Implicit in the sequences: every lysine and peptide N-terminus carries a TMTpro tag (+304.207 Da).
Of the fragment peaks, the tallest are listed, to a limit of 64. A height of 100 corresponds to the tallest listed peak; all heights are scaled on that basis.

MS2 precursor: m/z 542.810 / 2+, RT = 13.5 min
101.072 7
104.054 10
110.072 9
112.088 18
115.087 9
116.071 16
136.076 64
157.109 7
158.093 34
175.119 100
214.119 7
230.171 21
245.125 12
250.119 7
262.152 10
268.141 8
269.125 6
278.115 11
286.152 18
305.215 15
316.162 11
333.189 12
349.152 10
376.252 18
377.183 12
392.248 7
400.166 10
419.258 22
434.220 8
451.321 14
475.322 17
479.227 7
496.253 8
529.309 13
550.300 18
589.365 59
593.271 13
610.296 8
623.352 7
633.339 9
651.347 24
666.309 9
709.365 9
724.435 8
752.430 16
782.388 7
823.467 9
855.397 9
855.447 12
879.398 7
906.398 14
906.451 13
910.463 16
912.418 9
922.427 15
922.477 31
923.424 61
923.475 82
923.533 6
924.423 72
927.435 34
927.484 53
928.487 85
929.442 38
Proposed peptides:
- AVNYASR, 99%
Modifications: only the fixed ones
Elemental formula: C41[13C]7H78N12[15N]2O14
Share of listed intensity explained: 36%
Cleavages seen: 6 of 6
Source protein: Inter alpha-trypsin inhibitor, heavy chain 4 (Itih4, A6X935)
Protein positions: 337-343
Protein's organism: Mus musculus
Stretches of unproven order: none
Annotated peaks: immonium R-17 = 112.088, immonium Y = 136.076, y1-18 = 157.109, y1-17 = 158.093, y1 = 175.119, y2-17 = 245.125, y2 = 262.152, cleaved tag = 305.215, y3-17 = 316.162, y3 = 333.189, int. NYA = 349.152, b1 = 376.252, int. VNY = 377.183, b2 = 475.322, y4-17 = 479.227, y4 = 496.253, b3 = 589.365, y5-17 = 593.271, y5 = 610.296, y6 = 709.365, a4 = 724.435, b4 = 752.430, b5 = 823.467

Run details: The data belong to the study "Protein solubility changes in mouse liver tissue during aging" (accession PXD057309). Taxonomy: Mus musculus. Sample conditions: run type: fraction series; material: liver; fraction: 31. enzyme=trypsin. Fragmentation: HCD; instrument: Orbitrap Exploris 480.